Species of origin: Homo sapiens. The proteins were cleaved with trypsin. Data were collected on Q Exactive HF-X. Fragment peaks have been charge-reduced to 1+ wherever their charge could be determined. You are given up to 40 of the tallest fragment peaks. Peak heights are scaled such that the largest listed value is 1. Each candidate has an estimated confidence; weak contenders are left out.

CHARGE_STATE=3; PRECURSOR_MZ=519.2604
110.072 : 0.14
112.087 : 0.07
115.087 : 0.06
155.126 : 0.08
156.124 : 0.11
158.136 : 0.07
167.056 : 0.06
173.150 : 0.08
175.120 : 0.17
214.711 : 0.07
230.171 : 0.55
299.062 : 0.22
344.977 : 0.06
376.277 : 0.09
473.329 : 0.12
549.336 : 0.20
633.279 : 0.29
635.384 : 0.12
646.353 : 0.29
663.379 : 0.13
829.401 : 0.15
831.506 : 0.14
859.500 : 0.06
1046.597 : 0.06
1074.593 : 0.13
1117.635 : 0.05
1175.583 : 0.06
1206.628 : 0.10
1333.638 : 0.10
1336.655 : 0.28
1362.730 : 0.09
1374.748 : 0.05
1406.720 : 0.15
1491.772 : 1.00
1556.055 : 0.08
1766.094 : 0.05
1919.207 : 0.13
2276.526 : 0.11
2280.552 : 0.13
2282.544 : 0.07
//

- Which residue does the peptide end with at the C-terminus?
  R, arginine.

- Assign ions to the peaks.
  175.120 -> y1 | 549.336 -> b2 | 663.379 -> b3 | 859.500 -> b5 | 1074.593 -> b7 | 633.279 -> y5-CH4SO | 829.401 -> y7-CH4SO | 646.353 -> b3-NH3 | 635.384 -> a3 | 831.506 -> a5 | 1046.597 -> a7 | 112.087 -> imm(R-NH3) | 230.171 -> intact tag

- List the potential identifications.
  (+229.16)-YRNPVSQC(+57.02)M(+15.99)R
Confidence in the match: high
Alternative assignments: none found